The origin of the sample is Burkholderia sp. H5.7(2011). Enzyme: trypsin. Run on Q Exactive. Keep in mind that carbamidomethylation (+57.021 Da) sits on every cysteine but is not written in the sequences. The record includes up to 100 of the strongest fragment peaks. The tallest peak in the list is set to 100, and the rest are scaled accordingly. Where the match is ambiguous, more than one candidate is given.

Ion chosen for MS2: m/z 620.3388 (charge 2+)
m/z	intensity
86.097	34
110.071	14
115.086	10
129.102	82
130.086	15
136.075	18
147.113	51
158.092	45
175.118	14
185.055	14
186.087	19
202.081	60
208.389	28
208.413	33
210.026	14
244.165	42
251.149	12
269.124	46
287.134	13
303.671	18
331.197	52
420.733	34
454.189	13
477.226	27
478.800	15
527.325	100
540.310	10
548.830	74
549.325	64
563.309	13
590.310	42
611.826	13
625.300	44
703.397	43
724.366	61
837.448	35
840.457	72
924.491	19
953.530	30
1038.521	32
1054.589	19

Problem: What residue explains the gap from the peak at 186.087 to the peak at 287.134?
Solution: The distance between the peaks is 101.047, which fits the residue mass of threonine (T), 101.048.

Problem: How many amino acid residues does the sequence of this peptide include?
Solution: The peptide has 12 residues.

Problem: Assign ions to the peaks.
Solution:
  147.11 y1 +K
  477.23 y5
  590.31 y6 +L
  703.40 y7 +L
  840.46 y8 +H
  420.73 y8²⁺
  953.53 y9 +I
  1054.59 y10 +T
  563.31 y11²⁺ +A
  186.09 b2 +NA
  287.13 b3 +T
  129.10 y1-H2O
  130.09 y1-NH3
  269.12 b3-H2O
  158.09 a2
  611.83 parent-NH3²⁺
  202.08 int(SGG)
  86.10 imm. L/I
  110.07 imm. H

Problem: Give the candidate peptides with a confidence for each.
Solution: {"NATIHLLSGGEK": "99%"}

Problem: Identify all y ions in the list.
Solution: y1, y5, y6, y7, y8, y9, y10 and y11.

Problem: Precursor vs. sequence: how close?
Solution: The mass error is +0.9 ppm, as the calculated m/z is 620.3382.

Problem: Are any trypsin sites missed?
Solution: None were missed.